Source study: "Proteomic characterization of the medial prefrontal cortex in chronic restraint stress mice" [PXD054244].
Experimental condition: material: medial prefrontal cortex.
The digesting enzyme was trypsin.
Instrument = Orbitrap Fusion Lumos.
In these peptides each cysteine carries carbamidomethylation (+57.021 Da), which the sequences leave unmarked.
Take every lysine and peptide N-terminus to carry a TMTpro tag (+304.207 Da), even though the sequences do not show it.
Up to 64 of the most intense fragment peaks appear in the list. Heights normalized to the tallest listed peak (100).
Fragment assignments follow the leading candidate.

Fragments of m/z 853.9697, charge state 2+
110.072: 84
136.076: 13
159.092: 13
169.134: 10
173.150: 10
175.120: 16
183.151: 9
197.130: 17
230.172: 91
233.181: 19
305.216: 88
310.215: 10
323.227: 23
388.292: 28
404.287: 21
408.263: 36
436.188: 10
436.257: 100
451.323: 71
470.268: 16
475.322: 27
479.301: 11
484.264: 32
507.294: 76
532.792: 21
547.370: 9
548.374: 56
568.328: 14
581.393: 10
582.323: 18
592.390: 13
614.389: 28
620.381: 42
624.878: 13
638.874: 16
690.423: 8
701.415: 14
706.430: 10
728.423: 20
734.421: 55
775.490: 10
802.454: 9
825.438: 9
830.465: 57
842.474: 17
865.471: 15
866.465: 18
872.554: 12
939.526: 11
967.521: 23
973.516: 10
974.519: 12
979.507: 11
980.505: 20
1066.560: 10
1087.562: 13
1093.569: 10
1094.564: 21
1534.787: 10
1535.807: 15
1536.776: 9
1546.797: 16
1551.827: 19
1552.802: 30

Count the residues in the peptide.
A total of 9 residues.

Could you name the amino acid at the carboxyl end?
K (lysine).

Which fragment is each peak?
* 451.323 = y1 +K
* 614.389 = y2 +Y
* 728.423 = y3 +N
* 842.474 = y4 +N
* 973.516 = y5 +M
* 1087.562 = y6 +N
* 436.257 = b1 +M
* 507.294 = b2 +A
* 620.381 = b3 +L
* 734.421 = b4 +N
* 865.471 = b5 +M
* 979.507 = b6 +N
* 825.438 = y4-17
* 408.263 = a1
* 479.301 = a2
* 592.390 = a3
* 706.430 = a4
* 136.076 = immonium Y
* 305.216 = intact tag
* 974.519 = y5 M+1

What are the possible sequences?
MALNMNNYK (very high, 99%)
Looks chimeric with: VAPEEHPVLLTEAPLNPK, 3+, precursor 854.83. Ions: b2 475.322, y2 548.374, b4 701.415, b5 830.465, y5 872.554, b6 967.521